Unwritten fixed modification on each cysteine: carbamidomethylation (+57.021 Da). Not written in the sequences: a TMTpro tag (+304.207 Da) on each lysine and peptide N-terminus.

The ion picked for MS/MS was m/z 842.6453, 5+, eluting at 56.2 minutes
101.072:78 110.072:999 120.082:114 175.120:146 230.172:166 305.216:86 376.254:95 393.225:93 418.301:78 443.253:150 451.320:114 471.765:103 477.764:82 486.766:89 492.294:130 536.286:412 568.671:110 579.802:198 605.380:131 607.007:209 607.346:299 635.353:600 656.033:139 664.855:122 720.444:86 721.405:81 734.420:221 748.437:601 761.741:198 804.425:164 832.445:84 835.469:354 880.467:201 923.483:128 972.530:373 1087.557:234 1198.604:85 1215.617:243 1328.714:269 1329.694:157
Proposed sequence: ACVIHGTDLKDFTSEQIDEILQNHTEIVFAR via the M+1 peak, highly likely
Formula: C173[13C]14H297N45[15N]4O58S | Matched intensity: 80% | Bonds covered: 21 of 30 | Neutral mass: 4208.190 Da (M+1 peak) | Residues the ladder does not order: T7-D8, L9-K10, T13-E15, I17-D18, I20-N23, F29-A30
Ion assignments: 101.072 -> Q immonium, 110.072 -> H immonium, 120.082 -> F immonium, 175.120 -> y(1), 305.216 -> whole tag, 376.254 -> b(1), 393.225 -> y(3), 443.253 -> b(5)++, 471.765 -> b(6)++, 477.764 -> y(8)-H2O++, 486.766 -> y(8)++, 492.294 -> y(4), 536.286 -> b(2), 568.671 -> b(10)+++, 579.802 -> b(8)++, 605.380 -> y(5), 607.007 -> b(11)+++, 607.346 -> b(11)+++ isotope, 635.353 -> b(3), 656.033 -> b(12)+++, 720.444 -> a(4), 734.420 -> y(6), 748.437 -> b(4), 761.741 -> b(15)+++, 804.425 -> b(16)+++, 835.469 -> y(7), 880.467 -> b(18)+++, 923.483 -> b(19)+++, 972.530 -> y(8)

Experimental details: The sample derives from Mus musculus. The digestion used trypsin. Instrument = Orbitrap Fusion Lumos.